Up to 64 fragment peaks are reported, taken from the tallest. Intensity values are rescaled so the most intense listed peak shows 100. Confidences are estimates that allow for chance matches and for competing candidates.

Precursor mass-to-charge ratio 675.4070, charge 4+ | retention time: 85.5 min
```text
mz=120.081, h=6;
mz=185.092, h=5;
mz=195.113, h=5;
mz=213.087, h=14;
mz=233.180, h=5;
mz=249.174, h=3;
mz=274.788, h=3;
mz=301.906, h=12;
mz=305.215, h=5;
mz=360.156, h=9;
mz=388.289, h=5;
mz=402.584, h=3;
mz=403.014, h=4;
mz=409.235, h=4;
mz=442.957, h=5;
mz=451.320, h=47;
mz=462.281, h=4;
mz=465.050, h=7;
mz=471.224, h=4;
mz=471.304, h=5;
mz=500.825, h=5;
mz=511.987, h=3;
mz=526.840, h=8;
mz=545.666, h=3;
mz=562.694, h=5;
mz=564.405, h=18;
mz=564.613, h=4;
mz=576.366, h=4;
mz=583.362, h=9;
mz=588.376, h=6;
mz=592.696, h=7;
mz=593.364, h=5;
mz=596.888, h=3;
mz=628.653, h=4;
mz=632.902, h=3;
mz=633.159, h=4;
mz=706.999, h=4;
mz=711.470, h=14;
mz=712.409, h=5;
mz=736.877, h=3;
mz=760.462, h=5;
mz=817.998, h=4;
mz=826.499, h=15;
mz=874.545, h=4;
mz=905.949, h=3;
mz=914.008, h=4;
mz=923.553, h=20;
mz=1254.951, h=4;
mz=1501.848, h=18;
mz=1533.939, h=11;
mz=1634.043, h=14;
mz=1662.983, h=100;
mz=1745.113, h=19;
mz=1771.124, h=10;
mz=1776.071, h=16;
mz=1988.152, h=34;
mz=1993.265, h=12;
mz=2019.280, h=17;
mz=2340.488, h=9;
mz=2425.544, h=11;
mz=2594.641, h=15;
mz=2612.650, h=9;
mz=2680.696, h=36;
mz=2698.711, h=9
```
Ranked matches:
#1 [+304.2071]-RGIEK[+304.2071]PPFELPDFIK[+304.2071]	0.99
PTMs: a TMTpro tag on the N-terminus, a TMTpro tag on K5 and a TMTpro tag on K15
Monoisotopic mass: 2697.6039 Da
Intensity explained: 53%
Neutral mass: 2697.599 Da
Peak assignments: y1 (451.32) | y2 (564.41) | y3 (711.47) | y4 (826.50) | y5 (923.55) | y5++ (462.28) | b4 (760.46) | b5++ (596.89) | b8 (1533.94) | b8+++ (511.99) | b9 (1662.98) | b10 (1776.07) | b10+++ (592.70) | b12 (1988.15) | b13+++ (712.41) | b5-NH3++ (588.38) | int. PD-CO (185.09) | int. PP (195.11) | int. PD (213.09) | int. PDF (360.16) | int. PPFE (471.22) | immonium F (120.08) | intact tag (305.22)

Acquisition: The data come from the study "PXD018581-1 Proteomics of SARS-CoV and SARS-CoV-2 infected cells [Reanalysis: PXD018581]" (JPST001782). Recorded for this sample: organism: Homo sapiens; strain: H1299; material: cells. The protease used was trypsin. Source instrument: Q Exactive HF-X.